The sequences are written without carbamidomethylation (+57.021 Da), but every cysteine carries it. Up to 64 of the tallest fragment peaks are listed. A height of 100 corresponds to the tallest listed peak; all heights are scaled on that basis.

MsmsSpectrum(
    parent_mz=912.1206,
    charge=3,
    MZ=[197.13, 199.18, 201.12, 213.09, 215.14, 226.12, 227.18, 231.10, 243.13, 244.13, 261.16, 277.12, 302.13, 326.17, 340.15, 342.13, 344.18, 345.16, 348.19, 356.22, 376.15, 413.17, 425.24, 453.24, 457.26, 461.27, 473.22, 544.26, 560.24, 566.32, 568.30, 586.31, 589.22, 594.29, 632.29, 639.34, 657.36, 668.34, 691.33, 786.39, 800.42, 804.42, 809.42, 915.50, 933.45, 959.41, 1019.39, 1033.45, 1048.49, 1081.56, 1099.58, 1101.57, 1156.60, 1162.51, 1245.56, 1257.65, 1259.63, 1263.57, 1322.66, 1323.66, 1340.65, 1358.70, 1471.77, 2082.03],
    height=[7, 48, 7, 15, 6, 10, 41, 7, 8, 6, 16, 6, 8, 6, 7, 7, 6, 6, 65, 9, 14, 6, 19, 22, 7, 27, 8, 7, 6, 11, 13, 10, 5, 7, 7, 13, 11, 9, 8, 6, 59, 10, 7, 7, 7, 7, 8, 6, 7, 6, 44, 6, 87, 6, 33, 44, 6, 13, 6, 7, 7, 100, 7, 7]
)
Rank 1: LLETEAFEDNTITTGWLD[-18.0106]ELISNK, 70% or LLETEAFEDNTITTGWLDE[-18.0106]LISNK, 20%
Localization is not certain.
Protein: Biotin carboxylase (SMACR_09567, A0A8S8ZG96)
Precursor neutral mass: 2733.340 Da
Annotated peaks for the first candidate: int(TI-H2O) = 197.13; a2 = 199.18; int(IS) = 201.12; int(ET-H2O) = 213.09; int(TI) = 215.14; b2 = 227.18; int(ET) = 231.10; int(LE) = 243.13; y2-NH3 = 244.13; y2 = 261.16; int(FE) = 277.12; int(TEA) = 302.13; int(LET-H2O) = 326.17; int(LD[-18.0106]E) = 340.15; int(LET) = 344.18; int(TGW) = 345.16; y3 = 348.19; b3 = 356.22; int(LD[-18.0106]EL) = 453.24; b4 = 457.26; y4 = 461.27; b5-H2O = 568.30; b5 = 586.31; b6-H2O = 639.34; b6 = 657.36; b7-H2O = 786.39; y7 = 800.42; b7 = 804.42; b8 = 933.45; b9 = 1048.49; y9-H2O = 1081.56; y9 = 1099.58; y10 = 1156.60; b10 = 1162.51; b11-H2O = 1245.56; y11 = 1257.65; b11 = 1263.57; y12 = 1358.70; y13 = 1471.77

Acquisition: The sample was obtained from Sordaria macrospora. Conditions of this sample: material: mycelium; medium: Sordaria Westergaard's medium with 50 nM biotin and 40 mg/L arginine; time: 4 days growth; treatment: biotin boost 10 µM, 30 min; extract: biotin affinity purification (Strep-Tactin). For digestion, trypsin was used. Tandem mass spectra were obtained on Q Exactive HF. These are deconvoluted peaks, so an ion of higher charge, the precursor included, can appear at its 1+ m/z.